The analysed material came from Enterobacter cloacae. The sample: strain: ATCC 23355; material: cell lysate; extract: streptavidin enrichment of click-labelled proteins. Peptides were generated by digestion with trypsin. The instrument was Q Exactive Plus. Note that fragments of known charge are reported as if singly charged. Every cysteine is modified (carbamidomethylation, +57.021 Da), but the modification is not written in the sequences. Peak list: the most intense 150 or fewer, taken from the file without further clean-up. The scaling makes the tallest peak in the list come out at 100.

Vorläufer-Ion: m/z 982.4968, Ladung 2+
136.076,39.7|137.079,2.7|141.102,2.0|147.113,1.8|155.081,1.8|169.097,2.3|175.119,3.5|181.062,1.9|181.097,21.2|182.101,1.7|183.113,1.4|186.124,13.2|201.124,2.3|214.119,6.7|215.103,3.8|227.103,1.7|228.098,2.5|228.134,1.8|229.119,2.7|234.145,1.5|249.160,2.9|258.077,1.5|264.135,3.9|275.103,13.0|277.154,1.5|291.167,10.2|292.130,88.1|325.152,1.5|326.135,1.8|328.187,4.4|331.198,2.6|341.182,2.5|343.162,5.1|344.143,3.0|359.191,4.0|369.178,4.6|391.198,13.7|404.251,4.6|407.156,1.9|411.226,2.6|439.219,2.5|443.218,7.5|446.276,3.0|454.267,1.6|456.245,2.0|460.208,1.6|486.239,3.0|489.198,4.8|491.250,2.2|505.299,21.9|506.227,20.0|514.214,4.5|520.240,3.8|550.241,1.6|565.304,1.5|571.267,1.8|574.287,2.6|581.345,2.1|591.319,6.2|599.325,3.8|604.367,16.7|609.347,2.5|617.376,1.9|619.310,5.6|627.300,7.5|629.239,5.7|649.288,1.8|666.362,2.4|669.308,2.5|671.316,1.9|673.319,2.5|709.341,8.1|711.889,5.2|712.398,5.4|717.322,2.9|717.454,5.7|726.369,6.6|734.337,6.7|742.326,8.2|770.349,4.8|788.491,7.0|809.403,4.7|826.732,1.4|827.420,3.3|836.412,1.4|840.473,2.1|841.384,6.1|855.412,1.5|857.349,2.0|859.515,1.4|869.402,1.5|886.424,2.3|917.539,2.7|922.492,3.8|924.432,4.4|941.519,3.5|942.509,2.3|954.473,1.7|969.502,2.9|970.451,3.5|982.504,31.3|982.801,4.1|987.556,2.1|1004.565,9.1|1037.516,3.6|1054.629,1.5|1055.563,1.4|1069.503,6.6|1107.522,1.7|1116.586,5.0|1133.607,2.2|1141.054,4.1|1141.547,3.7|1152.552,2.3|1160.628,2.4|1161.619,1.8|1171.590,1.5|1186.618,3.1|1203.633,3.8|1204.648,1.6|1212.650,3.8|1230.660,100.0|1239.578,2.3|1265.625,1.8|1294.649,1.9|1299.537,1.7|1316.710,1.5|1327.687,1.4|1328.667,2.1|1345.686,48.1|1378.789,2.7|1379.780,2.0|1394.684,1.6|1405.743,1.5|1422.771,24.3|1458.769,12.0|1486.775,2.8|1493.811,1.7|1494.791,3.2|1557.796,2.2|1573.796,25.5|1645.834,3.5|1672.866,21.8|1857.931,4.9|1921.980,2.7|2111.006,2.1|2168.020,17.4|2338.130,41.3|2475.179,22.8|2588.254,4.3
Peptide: YQVDIDPESEAIVTIGSK (prob. 99%)
Modifications: none
Calculated monoisotopic mass: 1962.9786 Da
Observed mass: 1962.979 Da
Order not shown by the fragments: Y1-Q2
Peak assignments:
147.113  y1 +K
234.145  y2 +S
291.167  y3 +G
404.251  y4 +I
505.299  y5 +T
604.367  y6 +V
717.454  y7 +I
788.491  y8 +A
917.539  y9 +E
1004.565  y10 +S
1133.607  y11 +E
1230.660  y12 +P
1345.686  y13 +D
1458.769  y14 +I
1573.796  y15 +D
1672.866  y16 +V
292.130  b2 +YQ
391.198  b3 +V
506.227  b4 +D
619.310  b5 +I
734.337  b6 +D
1116.586  y11-17
1212.650  y12-18
1327.687  y13-18
1328.667  y13-17
275.103  b2-17
489.198  b4-17
264.135  a2
591.319  a5
982.504  parent(2+)
183.113  internal-VT-18
201.124  internal-VT
215.103  internal-VD
227.103  internal-PE
228.134  internal-QV
229.119  internal-DI
328.187  internal-VDI
343.162  internal-QVD
359.191  internal-TIGS
456.245  internal-QVDI
514.214  internal-PESEA
627.300  internal-PESEAI
136.076  imm Y
137.079  imm Y M+1